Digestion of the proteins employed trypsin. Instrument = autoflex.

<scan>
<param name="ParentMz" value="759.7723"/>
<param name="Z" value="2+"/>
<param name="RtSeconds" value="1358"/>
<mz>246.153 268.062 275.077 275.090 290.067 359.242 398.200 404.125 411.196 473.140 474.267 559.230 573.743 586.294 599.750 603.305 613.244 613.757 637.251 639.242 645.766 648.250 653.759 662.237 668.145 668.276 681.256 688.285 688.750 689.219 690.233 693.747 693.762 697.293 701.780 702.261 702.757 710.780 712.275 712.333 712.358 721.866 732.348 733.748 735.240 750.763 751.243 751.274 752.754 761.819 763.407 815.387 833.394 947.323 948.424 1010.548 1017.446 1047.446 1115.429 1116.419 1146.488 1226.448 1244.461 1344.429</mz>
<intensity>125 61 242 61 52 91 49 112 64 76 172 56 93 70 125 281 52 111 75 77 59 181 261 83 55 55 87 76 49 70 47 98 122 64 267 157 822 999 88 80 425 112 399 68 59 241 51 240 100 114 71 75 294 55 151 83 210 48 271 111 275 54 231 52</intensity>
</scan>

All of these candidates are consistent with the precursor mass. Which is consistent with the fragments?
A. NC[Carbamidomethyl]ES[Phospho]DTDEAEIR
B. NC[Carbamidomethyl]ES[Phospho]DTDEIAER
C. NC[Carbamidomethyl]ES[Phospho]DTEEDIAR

Answer: C
The b and y ions that match come to 9 for A, 9 for B and 13 for C.

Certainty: 99%
Fragment matches: 246.153 y2; 275.077 b2; 359.242 y3; 404.125 b3; 473.140 b4-H3PO4; 474.267 y4; 573.743 y10-H3PO4++; 586.294 y5-NH3; 603.305 y5; 653.759 y11-H3PO4++; 668.145 b5-H2O; 689.219 b6-H3PO4; 693.747 y11-H2O++; 702.757 y11++; 710.780 precursor-H3PO4++; 732.348 y6; 750.763 precursor-H2O++; 751.274 precursor-NH3++; 815.387 y7-H2O; 833.394 y7; 947.323 b8-H3PO4; 948.424 y8; 1017.446 y9-H3PO4; 1115.429 y9; 1146.488 y10-H3PO4; 1226.448 y10-H2O; 1244.461 y10; 1344.429 b11